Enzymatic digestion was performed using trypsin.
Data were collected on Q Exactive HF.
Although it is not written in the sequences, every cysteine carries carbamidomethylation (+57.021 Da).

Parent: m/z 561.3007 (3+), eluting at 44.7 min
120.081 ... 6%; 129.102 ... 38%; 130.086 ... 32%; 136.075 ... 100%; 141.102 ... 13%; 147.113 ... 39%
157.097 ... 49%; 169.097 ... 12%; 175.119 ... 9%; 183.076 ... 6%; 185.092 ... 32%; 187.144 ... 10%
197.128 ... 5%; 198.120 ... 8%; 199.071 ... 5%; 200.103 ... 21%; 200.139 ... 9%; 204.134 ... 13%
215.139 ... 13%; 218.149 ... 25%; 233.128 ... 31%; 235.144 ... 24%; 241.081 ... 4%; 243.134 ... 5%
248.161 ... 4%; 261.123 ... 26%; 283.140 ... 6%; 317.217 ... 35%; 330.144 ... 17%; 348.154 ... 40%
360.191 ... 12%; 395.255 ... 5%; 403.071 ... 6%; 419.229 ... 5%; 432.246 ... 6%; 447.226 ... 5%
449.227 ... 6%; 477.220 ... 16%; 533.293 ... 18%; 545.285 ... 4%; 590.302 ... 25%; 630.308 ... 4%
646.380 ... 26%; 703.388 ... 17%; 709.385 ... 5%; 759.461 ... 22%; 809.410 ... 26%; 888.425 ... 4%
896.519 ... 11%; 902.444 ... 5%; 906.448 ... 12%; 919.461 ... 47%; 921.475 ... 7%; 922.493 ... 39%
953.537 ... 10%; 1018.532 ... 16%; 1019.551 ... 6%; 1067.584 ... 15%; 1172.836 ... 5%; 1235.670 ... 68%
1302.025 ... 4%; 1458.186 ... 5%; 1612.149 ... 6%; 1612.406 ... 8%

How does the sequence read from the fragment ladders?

The neutral mass of the precursor (m/z 561.3007, 3+) is 1680.880 Da.

Series: y; read from: C-terminus; start: water plus a proton (19.018):
y1 147.113: +128.095 = K
y2 218.149: +71.036 = A
y3 317.217: +99.068 = V
y4 432.246: +115.029 = D
y5 533.293: +101.047 = T
y6 646.380: +113.087 = L/I
y7 759.461: +113.081 = L/I
y8 896.519: +137.058 = H
y9 953.537: +57.018 = G
y10 1067.584: +114.047 = N
y12 1235.670: +168.086 = possibly A + P
MH+ minus the last y ion: 446.22 = a gap of unknown composition

The b series goes from the N-terminus, and its starting value is a proton (1.007):
b2 185.092: +184.085 = possibly P + S
b3 348.154: +163.062 = Y
b4 447.226: +99.072 = V

Together the steps give [184.085]YV[168.086]NGHLLTDVAK, with each open stretch written as its mass. L = Leu or Ile.

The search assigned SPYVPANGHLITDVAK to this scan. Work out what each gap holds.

184.085: SP, 184.085 by calculation
168.086: PA, 168.090 by calculation
The whole peptide comes to 1680.884 Da, against 1680.880 measured.

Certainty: 99%
Interpreted peaks: 129.102 = y1-H2O | 130.086 = y1-NH3 | 136.075 = Imm-Y | 141.102 = internal-PA-CO | 147.113 = y1 | 157.097 = a2 | 169.097 = internal-PA | 185.092 = b2 | 187.144 = internal-IT-CO | 197.128 = internal-VP | 200.139 = y2-H2O | 215.139 = internal-IT | 218.149 = y2 | 233.128 = internal-PY-CO | 261.123 = internal-PY | 283.140 = internal-PAN | 317.217 = y3 | 330.144 = b3-H2O | 348.154 = b3 | 360.191 = internal-PYV | 419.229 = a4 | 432.246 = y4 | 447.226 = b4 | 477.220 = internal-PANGH | 533.293 = y5 | 590.302 = internal-PANGHL | 646.380 = y6 | 759.461 = y7 | 896.519 = y8 | 953.537 = y9 | 1067.584 = y10 | 1235.670 = y12